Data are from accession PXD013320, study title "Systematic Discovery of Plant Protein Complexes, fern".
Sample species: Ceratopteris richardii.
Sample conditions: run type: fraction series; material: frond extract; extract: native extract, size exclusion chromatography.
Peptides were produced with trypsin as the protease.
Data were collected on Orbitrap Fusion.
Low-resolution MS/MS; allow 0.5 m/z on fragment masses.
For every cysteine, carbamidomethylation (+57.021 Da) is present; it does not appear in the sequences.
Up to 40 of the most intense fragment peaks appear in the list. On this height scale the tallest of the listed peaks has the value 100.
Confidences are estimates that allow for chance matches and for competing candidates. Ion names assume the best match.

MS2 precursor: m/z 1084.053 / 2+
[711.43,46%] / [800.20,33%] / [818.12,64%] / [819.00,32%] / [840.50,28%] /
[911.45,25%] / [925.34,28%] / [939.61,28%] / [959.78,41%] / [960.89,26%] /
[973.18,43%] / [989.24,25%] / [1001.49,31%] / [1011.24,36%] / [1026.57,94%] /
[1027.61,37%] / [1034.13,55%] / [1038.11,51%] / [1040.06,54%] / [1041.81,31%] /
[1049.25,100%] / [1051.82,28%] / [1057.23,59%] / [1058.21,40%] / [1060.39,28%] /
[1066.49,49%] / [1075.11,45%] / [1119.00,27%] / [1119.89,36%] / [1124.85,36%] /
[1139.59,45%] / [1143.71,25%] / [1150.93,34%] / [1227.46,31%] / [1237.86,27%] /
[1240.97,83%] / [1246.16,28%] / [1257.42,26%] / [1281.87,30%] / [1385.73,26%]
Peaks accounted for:
711.43 → y6
939.61 → y8 +VE
1026.57 → y9 +S
1139.59 → y10 +L
911.45 → b9-H2O
840.50 → y7 or b8-H2O
1075.11 → parent-H2O^2
1027.61 → y9 M+1
Call: EILSANTEAVLSVEGLHDNR
Confidence: very likely, 90%
Modified residues: none; Monoisotopic mass: 2166.0917 Da; Share of listed intensity explained: 22%; Backbone bonds with an ion: 4 of 19; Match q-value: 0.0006; Protein: Uncharacterized protein (KP509_30G063000, A0A8T2R315); Position in protein: 314-333; Neutral mass: 2166.091 Da; Order taken from the database: E1-V10, V13-E14, G15-R20